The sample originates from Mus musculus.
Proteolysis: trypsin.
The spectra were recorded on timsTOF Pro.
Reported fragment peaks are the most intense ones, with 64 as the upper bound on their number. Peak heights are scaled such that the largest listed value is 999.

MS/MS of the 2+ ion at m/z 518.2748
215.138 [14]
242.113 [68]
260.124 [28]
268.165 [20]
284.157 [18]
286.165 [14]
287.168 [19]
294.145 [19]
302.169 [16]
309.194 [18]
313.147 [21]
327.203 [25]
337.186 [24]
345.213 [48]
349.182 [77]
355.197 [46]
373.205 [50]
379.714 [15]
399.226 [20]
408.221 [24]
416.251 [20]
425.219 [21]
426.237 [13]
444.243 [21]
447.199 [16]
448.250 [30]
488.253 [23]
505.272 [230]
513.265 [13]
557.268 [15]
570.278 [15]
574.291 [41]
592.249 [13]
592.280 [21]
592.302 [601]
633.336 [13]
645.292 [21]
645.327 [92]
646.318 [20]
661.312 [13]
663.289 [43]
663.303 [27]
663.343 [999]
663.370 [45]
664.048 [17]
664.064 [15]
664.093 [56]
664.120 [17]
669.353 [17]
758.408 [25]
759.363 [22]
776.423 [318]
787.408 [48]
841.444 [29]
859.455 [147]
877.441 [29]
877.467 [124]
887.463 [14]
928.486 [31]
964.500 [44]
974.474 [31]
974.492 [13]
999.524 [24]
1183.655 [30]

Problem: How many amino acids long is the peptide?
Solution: Peptide length = 11 residues.

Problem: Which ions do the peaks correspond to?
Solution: 349.182: y3 +SSR, 448.250: y4 +V, 505.272: y5 +G, 592.302: y6 +S, 663.343: y7 +A, 776.423: y8 +L, 877.467: y9 +T, 964.500: y10 +S, 260.124: b3 +AST, 373.205: b4 +L, 444.243: b5 +A, 574.291: y6-H2O, 645.327: y7-H2O, 646.318: y7-NH3, 758.408: y8-H2O, 379.714: y8-H2O(2+), 859.455: y9-H2O, 242.113: b3-H2O, 355.197: b4-H2O, 426.237: b5-H2O, 513.265: b6-H2O, 570.278: b7-H2O, 669.353: b8-H2O, 345.213: a4, 416.251: a5, 215.138: TL internal, 284.157: STL-H2O internal, 302.169: STL internal

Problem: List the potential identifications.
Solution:
1. ASTLASGVSSR, probability 99%

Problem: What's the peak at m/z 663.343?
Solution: The ion observed at m/z 663.343 is y7. It represents the last 7 residues (ASGVSSR), charge 1+.

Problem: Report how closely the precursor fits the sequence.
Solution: The deviation from the calculated m/z of 518.2751 is -0.6 ppm.

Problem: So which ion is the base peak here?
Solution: Ion: y7. m/z: 663.343. Corresponds to the last 7 residues (ASGVSSR), charge 1+.